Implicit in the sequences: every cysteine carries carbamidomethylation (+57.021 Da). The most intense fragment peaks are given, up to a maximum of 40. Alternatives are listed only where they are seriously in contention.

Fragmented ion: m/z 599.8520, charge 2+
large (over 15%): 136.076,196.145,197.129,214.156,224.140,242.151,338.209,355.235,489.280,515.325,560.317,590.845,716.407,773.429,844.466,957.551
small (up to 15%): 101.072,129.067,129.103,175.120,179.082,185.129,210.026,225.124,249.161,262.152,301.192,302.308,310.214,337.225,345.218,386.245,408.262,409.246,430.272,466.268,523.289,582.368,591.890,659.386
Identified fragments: 101.072 a1 | 129.067 AG internal | 175.120 y1 | 185.129 LA internal | 214.156 a2 | 224.140 b2-H2O | 225.124 b2-NH3 | 242.151 b2 | 262.152 y2 | 337.225 b3-H2O | 338.209 b3-NH3 | 355.235 b3 | 408.262 b4-H2O | 409.246 b4-NH3 | 466.268 b5-NH3 | 489.280 y5 | 523.289 b6-NH3 | 560.317 y6 | 590.845 precursor-H2O++ | 659.386 y7 | 716.407 y8 | 773.429 y9 | 844.466 y10 | 957.551 y11
Proposed sequence: QLLAGGVAGAVSR
Confidence: 0.99
PTMs: none; Formula: C51H91N17O16; Theoretical neutral mass: 1197.6830 Da; Mass error: +5.4 ppm; Share of listed intensity explained: 80%; Bonds covered: 9 of 12; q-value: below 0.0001; Protein: Mitochondrial adenyl nucleotide antiporter SLC25A24 (SLC25A24, A5PJZ1); Neutral mass: 1197.689 Da; Order not shown by the fragments: Q1-L2, G9-V11

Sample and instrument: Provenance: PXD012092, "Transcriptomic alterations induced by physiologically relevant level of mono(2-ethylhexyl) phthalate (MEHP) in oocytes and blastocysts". The analysed material came from Bos taurus. The study tests whether a physiologically relevant residual level of MEHP (20 nM) during in vitro maturation of bovine oocytes alters the oocytes and the blastocysts derived from them. The oocytes were matured with or without MEHP for 22 h, and a feasibility proteomic comparison was made on pools of 200 mature oocytes per group (control and MEHP). The sample: material: in vitro matured oocytes (pool of 200). The digestion used trypsin. For these measurements the instrument was Q Exactive.